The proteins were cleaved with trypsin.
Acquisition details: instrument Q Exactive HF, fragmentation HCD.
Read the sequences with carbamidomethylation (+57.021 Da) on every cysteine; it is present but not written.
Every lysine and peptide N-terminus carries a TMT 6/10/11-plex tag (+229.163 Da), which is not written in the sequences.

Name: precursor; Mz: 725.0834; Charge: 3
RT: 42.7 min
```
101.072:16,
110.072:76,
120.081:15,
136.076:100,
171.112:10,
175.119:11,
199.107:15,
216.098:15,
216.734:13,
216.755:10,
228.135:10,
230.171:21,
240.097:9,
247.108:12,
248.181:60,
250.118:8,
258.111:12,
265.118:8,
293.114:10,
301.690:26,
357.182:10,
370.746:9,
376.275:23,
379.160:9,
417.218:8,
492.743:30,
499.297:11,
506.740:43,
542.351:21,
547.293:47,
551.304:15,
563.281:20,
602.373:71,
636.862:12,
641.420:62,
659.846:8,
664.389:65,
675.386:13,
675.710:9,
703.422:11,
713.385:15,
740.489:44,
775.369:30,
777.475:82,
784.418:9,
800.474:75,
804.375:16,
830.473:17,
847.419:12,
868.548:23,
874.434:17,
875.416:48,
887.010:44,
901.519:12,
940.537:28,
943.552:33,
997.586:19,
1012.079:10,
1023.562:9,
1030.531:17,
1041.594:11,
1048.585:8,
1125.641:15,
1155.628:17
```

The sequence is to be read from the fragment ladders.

The neutral mass calculated from the precursor m/z 725.0834 and charge 3+ is 2172.228 Da.

For the y series, read from the C-terminus and start from water plus a proton (19.018):
y1 376.275: +357.257 = K(+229.16)
y3 602.373: +226.098 = perhaps E + P (order unknown)
y4 703.422: +101.049 = T
y5 800.474: +97.052 = P
y6 901.519: +101.045 = T
y7 1048.585: +147.066 = F
Difference between MH+ and the last y ion: 1124.65 = residues left unassigned

b fragments, read from the N-terminus, starting with one proton (1.007):
b 542.351: +541.344 = residues left unassigned
b 641.420: +99.069 = V
b 740.489: +99.069 = V
b 868.548: +128.059 = Q
b 997.586: +129.038 = E
b 1125.641: +128.055 = Q

Reading, N- to C-terminus: [541.344 Da]VVQEQFTPT[226.098 Da]K (unresolved stretches are given as masses).

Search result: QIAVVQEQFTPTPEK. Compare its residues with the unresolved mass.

The gap of 541.344 is (tmt)-QIA, calculated 541.343.
The gap of 226.098 is PE, calculated 226.095.
Its calculated mass is 2172.220 Da, and the precursor gives 2172.228.

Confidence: 99%
Explained peaks:
| m/z | ion |
|---|---|
| 101.072 | immonium Q |
| 120.081 | immonium F |
| 230.171 | tag ion |
| 301.690 | y3 2+ |
| 376.275 | y1 |
| 542.351 | b3 |
| 602.373 | y3 |
| 641.420 | b4 |
| 703.422 | y4 |
| 740.489 | b5 |
| 800.474 | y5 |
| 868.548 | b6 |
| 901.519 | y6 |
| 997.586 | b7 |
| 1048.585 | y7 |
| 1125.641 | b8 |